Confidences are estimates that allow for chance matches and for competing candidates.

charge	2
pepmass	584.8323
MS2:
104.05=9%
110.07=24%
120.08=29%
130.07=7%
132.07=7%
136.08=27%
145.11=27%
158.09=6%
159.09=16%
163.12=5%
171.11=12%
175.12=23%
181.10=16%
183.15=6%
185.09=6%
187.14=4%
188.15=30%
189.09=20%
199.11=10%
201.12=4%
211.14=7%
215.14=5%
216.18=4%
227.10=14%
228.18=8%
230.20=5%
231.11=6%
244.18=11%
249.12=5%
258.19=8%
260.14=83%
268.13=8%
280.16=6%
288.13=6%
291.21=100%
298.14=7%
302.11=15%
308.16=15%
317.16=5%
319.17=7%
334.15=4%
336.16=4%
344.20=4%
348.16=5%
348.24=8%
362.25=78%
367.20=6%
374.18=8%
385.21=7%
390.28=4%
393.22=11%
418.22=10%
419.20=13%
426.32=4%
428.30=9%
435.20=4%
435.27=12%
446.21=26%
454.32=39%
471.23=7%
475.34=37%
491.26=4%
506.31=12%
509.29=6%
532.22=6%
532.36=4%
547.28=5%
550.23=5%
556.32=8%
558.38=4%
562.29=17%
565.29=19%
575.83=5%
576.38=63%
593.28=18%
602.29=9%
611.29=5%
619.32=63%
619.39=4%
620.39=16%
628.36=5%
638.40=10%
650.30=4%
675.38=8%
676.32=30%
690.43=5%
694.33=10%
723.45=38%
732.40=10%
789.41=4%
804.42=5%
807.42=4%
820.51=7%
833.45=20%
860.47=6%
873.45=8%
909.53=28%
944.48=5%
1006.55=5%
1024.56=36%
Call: (+144.10)-DWFTLAK(+144.10), 99%
Modifications: an iTRAQ 4-plex tag on the N-terminus and an iTRAQ 4-plex tag on K7
Chemical formula: C51[13C]6H85N11[15N]2O13
Calculated mass: 1167.6532 Da
Mass error: -2.7 ppm
Matched intensity: 46%
Cleavages seen: 6 of 6
Residues the ladder does not order: none
Identified fragments: 120.08 F immonium; 145.11 whole tag; 159.09 W immonium; 187.14 TL-CO internal; 215.14 TL internal; 231.11 FT-H2O internal; 249.12 FT internal; 260.14 b1; 291.21 y1; 334.15 WF internal; 362.25 y2; 418.22 a2; 435.20 WFT internal; 446.21 b2; 475.34 y3; 558.38 y4-H2O; 565.29 a3; 575.83 prec-H2O++; 576.38 y4; 593.28 b3; 676.32 b4-H2O; 694.33 b4; 723.45 y5; 789.41 b5-H2O; 807.42 b5; 909.53 y6

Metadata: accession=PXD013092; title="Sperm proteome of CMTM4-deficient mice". Biological source: Mus musculus. Conditions of this sample: material: sperm; itraq mix: Cmtm4 knockout and wild type. Digestion of the proteins employed trypsin. Run on Q Exactive.